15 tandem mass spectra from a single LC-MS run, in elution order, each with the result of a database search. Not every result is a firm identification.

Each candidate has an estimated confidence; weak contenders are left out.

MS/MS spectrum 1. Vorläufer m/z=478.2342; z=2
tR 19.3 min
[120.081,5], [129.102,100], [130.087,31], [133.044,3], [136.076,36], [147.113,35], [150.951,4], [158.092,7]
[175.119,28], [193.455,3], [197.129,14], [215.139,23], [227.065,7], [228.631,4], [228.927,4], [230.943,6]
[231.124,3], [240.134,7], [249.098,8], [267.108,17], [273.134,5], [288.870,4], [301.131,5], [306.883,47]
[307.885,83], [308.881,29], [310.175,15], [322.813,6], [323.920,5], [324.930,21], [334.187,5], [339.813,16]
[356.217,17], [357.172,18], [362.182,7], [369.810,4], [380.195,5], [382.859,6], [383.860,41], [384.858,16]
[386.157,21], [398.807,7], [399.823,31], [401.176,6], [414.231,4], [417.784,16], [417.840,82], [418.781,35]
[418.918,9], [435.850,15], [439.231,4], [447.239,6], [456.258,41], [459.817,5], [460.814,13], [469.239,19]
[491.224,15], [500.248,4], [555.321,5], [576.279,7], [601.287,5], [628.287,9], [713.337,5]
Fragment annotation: [(129.102, "y1-H2O"), (130.087, "y1-NH3"), (136.076, "imm Y"), (147.113, "y1"), (215.139, "a2"), (310.175, "y2"), (357.172, "y5^2+"), (362.182, "b3-H2O"), (380.195, "b3"), (447.239, "y3"), (491.224, "b4-H2O"), (576.279, "y4"), (628.287, "b5-H2O"), (713.337, "y5")]
What it could be:
  ELHEHYK 90%
Calculated monoisotopic mass: 954.4559 Da; Backbone bonds with an ion: 5 of 6

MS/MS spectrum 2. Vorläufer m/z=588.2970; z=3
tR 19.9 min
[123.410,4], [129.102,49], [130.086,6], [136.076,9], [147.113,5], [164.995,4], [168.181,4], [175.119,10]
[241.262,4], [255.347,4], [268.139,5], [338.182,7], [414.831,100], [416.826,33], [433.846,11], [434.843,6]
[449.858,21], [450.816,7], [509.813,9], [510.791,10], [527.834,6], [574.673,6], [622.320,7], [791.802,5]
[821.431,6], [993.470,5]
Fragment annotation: nothing assigned
What it could be: none found

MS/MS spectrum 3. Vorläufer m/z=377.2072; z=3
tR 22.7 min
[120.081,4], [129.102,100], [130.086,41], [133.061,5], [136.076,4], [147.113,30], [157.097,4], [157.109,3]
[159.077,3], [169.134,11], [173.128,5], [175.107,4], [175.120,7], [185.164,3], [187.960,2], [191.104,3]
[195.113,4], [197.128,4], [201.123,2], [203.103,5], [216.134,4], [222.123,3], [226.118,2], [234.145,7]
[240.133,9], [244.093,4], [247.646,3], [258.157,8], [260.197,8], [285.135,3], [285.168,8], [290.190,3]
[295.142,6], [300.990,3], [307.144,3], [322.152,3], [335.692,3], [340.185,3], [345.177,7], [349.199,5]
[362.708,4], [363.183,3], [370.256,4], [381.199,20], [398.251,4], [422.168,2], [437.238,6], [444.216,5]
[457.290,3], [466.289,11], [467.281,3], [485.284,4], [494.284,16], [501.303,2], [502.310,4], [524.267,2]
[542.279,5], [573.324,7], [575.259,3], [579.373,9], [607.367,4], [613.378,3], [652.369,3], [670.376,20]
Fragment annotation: [(129.102, "y1-H2O"), (130.086, "y1-NH3"), (147.113, "y1"), (175.107, "a2"), (203.103, "b2"), (216.134, "y2-H2O"), (234.145, "y2"), (335.692, "y6^2+"), (340.185, "PIE internal"), (345.177, "y3-H2O"), (363.183, "y3"), (437.238, "PPIE internal"), (524.267, "PPIES internal"), (573.324, "y5"), (652.369, "y6-H2O"), (670.376, "y6")]
What it could be:
  TTEKPPIESK 90%
Calculated monoisotopic mass: 1128.6027 Da; Backbone bonds with an ion: 6 of 9

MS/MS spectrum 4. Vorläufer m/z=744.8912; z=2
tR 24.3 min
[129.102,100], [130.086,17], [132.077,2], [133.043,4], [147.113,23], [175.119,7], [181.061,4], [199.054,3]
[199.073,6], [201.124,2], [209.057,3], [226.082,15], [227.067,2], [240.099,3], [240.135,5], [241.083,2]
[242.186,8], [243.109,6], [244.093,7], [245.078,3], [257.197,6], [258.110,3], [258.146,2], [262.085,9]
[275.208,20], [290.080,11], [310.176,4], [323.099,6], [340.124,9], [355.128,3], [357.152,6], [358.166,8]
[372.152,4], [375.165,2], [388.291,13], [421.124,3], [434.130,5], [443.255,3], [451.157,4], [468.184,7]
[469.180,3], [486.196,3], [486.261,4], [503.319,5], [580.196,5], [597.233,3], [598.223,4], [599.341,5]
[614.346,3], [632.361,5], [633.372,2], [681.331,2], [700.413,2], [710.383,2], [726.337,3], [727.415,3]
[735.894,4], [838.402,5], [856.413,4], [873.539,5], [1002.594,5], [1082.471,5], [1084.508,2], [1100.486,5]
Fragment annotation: nothing assigned
What it could be: unknown

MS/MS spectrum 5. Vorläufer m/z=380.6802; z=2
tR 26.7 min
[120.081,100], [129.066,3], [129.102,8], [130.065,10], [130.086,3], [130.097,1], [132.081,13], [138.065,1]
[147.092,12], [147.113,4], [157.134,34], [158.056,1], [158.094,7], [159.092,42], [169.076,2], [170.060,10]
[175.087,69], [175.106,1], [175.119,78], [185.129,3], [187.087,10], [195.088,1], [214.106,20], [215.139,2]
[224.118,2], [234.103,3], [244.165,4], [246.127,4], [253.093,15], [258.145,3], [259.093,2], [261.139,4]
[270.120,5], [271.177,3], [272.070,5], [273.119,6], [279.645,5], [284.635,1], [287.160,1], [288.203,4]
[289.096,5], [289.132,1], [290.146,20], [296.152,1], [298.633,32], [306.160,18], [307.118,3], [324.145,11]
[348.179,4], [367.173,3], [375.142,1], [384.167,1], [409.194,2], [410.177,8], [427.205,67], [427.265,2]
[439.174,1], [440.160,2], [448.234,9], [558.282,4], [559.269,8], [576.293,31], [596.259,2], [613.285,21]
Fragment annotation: nothing assigned
What it could be: no peptide assigned

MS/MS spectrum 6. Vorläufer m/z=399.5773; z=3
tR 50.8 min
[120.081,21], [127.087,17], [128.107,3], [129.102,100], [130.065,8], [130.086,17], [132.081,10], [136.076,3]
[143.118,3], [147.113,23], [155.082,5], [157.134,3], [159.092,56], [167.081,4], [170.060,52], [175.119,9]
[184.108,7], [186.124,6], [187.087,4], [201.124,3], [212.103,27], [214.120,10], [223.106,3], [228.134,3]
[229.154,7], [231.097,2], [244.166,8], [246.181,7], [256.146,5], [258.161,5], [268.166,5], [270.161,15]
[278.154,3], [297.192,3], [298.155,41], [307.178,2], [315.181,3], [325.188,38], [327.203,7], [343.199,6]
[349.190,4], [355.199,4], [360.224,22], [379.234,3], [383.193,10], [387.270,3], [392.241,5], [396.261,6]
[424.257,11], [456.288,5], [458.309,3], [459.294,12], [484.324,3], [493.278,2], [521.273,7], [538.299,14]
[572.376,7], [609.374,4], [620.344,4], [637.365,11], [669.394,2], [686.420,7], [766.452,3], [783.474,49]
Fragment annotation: [(129.102, "y1-H2O"), (130.086, "y1-NH3"), (147.113, "y1"), (159.092, "imm W"), (229.154, "y2-NH3"), (246.181, "y2"), (258.161, "a2"), (325.188, "PNL internal"), (327.203, "NLV internal"), (343.199, "y3-NH3"), (360.224, "y3"), (392.241, "y7^2+"), (424.257, "PNLV internal"), (456.288, "y8^2+"), (459.294, "y4"), (538.299, "PNLVN internal"), (572.376, "y5"), (637.365, "PNLVNV internal"), (669.394, "y6-NH3"), (686.420, "y6"), (766.452, "y7-NH3"), (783.474, "y7")]
What it could be:
  VWKPNLVNVK 99%
Calculated monoisotopic mass: 1195.7077 Da; Backbone bonds with an ion: 8 of 9

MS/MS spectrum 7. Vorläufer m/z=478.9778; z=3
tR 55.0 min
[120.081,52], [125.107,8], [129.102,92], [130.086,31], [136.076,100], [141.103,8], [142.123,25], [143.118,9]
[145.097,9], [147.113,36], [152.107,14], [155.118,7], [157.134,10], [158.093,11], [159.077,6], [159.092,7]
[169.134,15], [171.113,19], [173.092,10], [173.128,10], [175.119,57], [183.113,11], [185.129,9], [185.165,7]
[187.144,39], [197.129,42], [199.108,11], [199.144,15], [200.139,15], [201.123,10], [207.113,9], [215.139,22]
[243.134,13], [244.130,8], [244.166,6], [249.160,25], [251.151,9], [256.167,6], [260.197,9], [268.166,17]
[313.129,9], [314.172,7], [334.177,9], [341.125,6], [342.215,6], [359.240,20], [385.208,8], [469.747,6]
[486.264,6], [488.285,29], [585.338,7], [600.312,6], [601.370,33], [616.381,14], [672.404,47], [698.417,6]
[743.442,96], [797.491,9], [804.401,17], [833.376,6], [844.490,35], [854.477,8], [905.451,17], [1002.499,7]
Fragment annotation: [(129.102, "y1-H2O"), (130.086, "y1-NH3"), (147.113, "y1"), (486.264, "b4"), (585.338, "b5"), (698.417, "b6"), (797.491, "b7")]
What it could be:
  TRDIVLVHLLKK 60%

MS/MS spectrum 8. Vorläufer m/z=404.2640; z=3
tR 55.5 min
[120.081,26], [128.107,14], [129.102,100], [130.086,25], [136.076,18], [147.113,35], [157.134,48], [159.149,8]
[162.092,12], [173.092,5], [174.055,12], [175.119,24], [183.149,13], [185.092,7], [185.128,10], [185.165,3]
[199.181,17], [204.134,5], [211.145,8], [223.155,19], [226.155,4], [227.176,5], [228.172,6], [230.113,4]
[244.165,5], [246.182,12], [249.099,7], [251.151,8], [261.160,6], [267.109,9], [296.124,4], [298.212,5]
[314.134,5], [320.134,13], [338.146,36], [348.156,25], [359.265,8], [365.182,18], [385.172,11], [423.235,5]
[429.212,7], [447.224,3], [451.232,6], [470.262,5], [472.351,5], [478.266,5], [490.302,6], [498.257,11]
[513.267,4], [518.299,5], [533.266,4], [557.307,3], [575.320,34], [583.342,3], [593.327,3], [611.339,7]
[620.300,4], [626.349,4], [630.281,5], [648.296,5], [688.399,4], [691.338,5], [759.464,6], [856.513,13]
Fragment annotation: [(129.102, "y1-H2O"), (130.086, "y1-NH3"), (147.113, "y1"), (199.181, "a2"), (227.176, "b2"), (228.172, "y2-H2O"), (246.182, "y2"), (359.265, "y3"), (472.351, "y4"), (759.464, "y7"), (856.513, "y8")]
What it could be:
  LIKPSEALLVK 98%
Calculated monoisotopic mass: 1209.7697 Da; Backbone bonds with an ion: 7 of 10

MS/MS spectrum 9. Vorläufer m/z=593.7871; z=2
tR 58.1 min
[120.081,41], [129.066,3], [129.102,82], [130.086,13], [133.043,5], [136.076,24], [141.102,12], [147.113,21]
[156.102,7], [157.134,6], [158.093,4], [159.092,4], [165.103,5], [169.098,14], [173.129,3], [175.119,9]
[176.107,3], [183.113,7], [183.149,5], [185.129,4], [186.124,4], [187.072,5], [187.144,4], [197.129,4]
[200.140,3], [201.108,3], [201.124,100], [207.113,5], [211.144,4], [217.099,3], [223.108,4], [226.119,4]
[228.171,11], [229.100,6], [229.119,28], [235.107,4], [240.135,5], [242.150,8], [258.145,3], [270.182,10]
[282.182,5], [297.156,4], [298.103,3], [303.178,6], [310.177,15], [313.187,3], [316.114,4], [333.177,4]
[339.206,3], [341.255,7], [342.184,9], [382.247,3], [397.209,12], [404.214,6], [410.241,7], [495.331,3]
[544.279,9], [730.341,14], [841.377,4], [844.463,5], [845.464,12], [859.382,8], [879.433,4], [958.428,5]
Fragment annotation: [(120.081, "imm F"), (129.102, "y1-H2O"), (130.086, "y1-NH3"), (136.076, "imm Y"), (147.113, "y1"), (187.072, "EG internal"), (201.124, "a2"), (207.113, "FS-CO internal"), (217.099, "FS-H2O internal"), (229.119, "b2"), (235.107, "FS internal"), (298.103, "EGE-H2O internal"), (310.177, "y2"), (316.114, "EGE internal"), (397.209, "y3"), (544.279, "y4"), (730.341, "y6"), (841.377, "y7-H2O"), (859.382, "y7")]
What it could be:
  DIVEGEFSYK 95%
Calculated monoisotopic mass: 1185.5554 Da; Backbone bonds with an ion: 7 of 9

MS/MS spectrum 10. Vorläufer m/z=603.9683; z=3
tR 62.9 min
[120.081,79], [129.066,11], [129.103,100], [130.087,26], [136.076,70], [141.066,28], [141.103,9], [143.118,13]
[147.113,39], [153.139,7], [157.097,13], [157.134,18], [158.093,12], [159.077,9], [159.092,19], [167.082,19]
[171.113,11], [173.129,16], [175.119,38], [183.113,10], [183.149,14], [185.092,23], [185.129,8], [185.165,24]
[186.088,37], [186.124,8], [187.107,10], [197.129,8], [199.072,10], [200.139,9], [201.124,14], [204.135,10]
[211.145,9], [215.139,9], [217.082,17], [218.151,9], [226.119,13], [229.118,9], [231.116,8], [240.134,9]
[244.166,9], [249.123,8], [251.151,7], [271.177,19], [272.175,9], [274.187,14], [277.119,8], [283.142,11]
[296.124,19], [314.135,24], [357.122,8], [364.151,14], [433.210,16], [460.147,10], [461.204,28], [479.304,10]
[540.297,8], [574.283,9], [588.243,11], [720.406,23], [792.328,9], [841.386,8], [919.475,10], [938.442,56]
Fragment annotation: [(120.081, "imm F"), (129.103, "y1-H2O"), (130.087, "y1-NH3"), (147.113, "y1"), (158.093, "a3"), (186.088, "b3"), (296.124, "PSE-H2O internal"), (314.135, "PSE internal"), (364.151, "SEF internal"), (460.147, "PSC(cam)D internal"), (461.204, "PSEF internal"), (479.304, "y4"), (588.243, "PSC(cam)DK internal"), (841.386, "y7"), (938.442, "y8")]
What it could be:
  GGAIPSEFIPSC(cam)DKGFK 85%
Calculated monoisotopic mass: 1808.8767 Da; Backbone bonds with an ion: 5 of 16

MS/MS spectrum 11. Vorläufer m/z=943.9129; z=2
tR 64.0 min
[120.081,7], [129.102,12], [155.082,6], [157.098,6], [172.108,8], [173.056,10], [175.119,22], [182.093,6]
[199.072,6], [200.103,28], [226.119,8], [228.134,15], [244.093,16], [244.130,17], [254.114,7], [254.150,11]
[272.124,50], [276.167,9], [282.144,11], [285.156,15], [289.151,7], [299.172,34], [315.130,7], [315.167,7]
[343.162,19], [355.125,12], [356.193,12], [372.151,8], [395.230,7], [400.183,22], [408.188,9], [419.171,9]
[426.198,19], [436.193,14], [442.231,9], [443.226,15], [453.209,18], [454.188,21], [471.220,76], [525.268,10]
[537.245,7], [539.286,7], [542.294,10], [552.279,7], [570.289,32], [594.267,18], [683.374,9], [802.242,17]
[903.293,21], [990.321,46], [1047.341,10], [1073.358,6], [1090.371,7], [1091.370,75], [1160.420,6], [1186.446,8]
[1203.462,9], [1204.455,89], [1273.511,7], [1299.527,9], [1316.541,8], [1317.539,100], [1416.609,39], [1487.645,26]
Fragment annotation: nothing assigned
What it could be: unidentified

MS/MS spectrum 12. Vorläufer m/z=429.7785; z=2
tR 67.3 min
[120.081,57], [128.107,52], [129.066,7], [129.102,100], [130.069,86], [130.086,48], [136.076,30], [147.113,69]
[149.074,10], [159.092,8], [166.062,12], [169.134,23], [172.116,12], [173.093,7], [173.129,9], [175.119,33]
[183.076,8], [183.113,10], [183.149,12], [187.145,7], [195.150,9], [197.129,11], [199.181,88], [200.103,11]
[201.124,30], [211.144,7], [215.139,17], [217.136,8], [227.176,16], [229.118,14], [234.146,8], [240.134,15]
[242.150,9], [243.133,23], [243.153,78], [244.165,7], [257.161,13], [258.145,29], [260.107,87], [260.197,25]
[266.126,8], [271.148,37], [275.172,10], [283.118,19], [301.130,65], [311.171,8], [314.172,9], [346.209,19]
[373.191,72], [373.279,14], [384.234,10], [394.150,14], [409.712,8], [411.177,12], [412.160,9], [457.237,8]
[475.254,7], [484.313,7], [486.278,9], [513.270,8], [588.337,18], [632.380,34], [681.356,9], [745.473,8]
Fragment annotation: [(129.102, "y1-H2O"), (130.086, "y1-NH3"), (147.113, "y1"), (199.181, "a2"), (227.176, "b2"), (260.197, "y2"), (373.191, "IMQ internal"), (373.279, "y3"), (484.313, "y4-NH3"), (486.278, "b4"), (632.380, "y5")]
What it could be:
  LIMQLIK 70%

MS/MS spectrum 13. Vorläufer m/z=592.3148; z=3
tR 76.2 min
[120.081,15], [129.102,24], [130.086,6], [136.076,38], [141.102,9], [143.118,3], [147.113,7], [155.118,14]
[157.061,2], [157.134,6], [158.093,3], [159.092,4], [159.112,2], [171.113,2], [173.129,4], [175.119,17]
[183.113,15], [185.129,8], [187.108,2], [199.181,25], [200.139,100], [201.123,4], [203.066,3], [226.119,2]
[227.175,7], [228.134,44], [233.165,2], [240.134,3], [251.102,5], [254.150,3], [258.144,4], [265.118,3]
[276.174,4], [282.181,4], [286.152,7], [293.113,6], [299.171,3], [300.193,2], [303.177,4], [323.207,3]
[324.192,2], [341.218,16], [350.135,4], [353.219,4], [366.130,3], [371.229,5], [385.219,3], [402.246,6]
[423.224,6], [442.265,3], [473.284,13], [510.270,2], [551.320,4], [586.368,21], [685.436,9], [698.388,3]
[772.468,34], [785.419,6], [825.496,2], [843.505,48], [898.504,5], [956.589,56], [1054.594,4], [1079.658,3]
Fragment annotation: [(120.081, "imm F"), (129.102, "y1-H2O"), (130.086, "y1-NH3"), (136.076, "imm Y"), (147.113, "y1"), (199.181, "a2"), (227.175, "b2"), (258.144, "y2-H2O"), (423.224, "y3"), (551.320, "y4"), (698.388, "y5"), (785.419, "y6"), (898.504, "y7"), (1054.594, "y9")]
What it could be:
  LLSDYEGVLSFKFEK 99%
Calculated monoisotopic mass: 1773.9189 Da; Backbone bonds with an ion: 8 of 14

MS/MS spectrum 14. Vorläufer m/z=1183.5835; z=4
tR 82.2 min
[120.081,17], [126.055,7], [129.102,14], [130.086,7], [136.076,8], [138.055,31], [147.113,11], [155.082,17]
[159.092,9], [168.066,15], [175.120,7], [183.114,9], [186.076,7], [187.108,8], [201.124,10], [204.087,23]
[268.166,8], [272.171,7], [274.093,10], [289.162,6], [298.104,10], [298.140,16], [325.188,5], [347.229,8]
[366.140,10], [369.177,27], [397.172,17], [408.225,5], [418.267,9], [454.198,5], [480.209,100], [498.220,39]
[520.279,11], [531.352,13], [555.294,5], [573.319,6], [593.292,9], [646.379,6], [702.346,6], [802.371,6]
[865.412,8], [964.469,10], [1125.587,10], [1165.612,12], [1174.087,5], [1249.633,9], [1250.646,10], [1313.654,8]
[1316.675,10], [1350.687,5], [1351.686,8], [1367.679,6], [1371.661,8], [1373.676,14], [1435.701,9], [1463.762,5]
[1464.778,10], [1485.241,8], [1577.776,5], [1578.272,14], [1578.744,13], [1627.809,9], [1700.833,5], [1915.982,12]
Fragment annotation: nothing assigned
What it could be: none found

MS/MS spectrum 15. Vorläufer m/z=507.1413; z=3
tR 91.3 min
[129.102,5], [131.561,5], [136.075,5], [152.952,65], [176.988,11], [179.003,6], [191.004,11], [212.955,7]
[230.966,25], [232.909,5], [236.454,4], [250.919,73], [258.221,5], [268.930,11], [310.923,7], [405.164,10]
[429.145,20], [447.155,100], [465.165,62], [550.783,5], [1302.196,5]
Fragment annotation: nothing assigned
What it could be: unassigned

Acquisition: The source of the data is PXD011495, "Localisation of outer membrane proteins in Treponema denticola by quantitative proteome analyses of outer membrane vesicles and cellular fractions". The sample under study is from Treponema denticola ATCC 35405. Conditions of this sample: strain: ATCC 35405. Digestion: trypsin. The instrument in this experiment was Q Exactive; ions were fragmented by HCD.